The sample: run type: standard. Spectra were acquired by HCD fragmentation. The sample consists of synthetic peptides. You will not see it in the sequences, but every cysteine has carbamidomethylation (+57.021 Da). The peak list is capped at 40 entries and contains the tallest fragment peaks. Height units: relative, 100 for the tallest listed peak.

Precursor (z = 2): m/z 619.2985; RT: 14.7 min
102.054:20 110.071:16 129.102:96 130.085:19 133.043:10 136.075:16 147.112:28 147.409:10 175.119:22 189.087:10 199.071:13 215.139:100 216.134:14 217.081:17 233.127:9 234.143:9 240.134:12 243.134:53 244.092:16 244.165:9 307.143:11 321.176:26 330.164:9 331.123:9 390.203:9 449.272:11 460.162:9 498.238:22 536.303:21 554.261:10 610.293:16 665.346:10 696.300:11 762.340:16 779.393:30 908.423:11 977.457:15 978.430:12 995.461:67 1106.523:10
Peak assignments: [(147.112, "y1+"), (234.143, "y2+"), (321.176, "y3+"), (449.272, "y4+"), (536.303, "y5+"), (665.346, "y6+"), (779.393, "y7+"), (390.203, "y7++"), (908.423, "y8+"), (995.461, "y9+"), (498.238, "y9++"), (243.134, "b2+"), (330.164, "b3+"), (129.102, "y1-H2O+"), (130.085, "y1-NH3+"), (216.134, "y2-H2O+"), (977.457, "y9-H2O+"), (978.430, "y9-NH3+"), (215.139, "a2+"), (610.293, "precursor-H2O++"), (189.087, "internal-ES-CO"), (199.071, "internal-ES-H2O"), (217.081, "internal-ES"), (244.092, "internal-EN"), (331.123, "internal-SEN"), (102.054, "immonium E")]
Best match: LESENESKSSK (very high, 99%)
PTMs: none | Chemical formula: C49H84N14O23 | Calculated monoisotopic mass: 1236.5834 Da | Error: -0.7 ppm | Backbone bonds with an ion: 9 of 10